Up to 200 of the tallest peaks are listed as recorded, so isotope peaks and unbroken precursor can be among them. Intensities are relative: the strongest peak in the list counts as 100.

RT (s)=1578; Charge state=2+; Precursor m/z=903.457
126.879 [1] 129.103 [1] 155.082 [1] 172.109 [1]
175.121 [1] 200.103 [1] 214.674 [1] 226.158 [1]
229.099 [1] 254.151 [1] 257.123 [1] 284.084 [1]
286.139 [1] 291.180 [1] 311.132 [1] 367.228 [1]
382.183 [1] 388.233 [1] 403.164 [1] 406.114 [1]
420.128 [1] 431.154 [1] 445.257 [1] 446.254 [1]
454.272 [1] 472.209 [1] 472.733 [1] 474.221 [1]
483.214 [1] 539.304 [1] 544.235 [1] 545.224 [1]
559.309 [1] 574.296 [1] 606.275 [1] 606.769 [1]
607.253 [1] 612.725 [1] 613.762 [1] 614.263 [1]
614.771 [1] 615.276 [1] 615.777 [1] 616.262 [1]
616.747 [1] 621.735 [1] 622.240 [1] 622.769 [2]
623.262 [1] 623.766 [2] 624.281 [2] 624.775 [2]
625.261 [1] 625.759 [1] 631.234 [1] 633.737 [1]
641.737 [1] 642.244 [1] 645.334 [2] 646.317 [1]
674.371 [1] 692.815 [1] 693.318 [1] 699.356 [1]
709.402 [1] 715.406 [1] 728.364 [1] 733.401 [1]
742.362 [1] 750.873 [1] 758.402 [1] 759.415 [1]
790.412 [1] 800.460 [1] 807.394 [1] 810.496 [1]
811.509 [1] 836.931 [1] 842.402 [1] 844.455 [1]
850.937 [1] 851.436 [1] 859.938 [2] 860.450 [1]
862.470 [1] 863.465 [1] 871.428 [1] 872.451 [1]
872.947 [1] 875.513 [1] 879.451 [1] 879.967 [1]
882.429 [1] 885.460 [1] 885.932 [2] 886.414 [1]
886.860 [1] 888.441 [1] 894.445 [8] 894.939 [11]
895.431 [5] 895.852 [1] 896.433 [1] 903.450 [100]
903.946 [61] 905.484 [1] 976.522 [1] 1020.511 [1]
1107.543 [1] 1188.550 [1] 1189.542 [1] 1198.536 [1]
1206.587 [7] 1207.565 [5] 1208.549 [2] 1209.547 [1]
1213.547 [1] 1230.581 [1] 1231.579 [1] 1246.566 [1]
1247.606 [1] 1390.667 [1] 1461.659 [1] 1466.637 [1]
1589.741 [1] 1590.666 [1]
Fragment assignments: a2 = 172.109 | b2 = 200.103 | PGV internal = 254.151 | b3 = 257.123 | b4-NH3 = 311.132 | y6 = 559.309 | b8 = 699.356 | y7 = 715.406 | b15-NH3++ = 742.362 | b15++ = 750.873 | y8-H2O = 844.455 | b17++ = 850.937 | b17++ 13C = 851.436 | y8 = 862.470 | p-H2O++ = 894.445 | p-NH3++ = 894.939 | y9 = 976.522 | y10 = 1107.543 | b12-NH3 = 1230.581 | b12-NH3 13C = 1231.579 | b12 = 1247.606 | y13-NH3 = 1390.667
Peptide call: QAGAAGSRMNFRPGVLSS (probable)
Modifications: none
Theoretical neutral mass: 1804.9002 Da
Cleavages seen: 9 of 17
Precursor neutral mass: 1804.899 Da
Stretches of unproven order: Q1-A2, A4-R8, P13-V15, L16-S17

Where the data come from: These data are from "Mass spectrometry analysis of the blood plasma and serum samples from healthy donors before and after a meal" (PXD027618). Derived from Homo sapiens. Recorded for this sample: material: blood serum; clinical group: healthy; extract: endogenous peptides (below 10 kDa ultrafiltrate, C18 desalted). Digestion protocol: none (no protease). MS used: Q Exactive HF.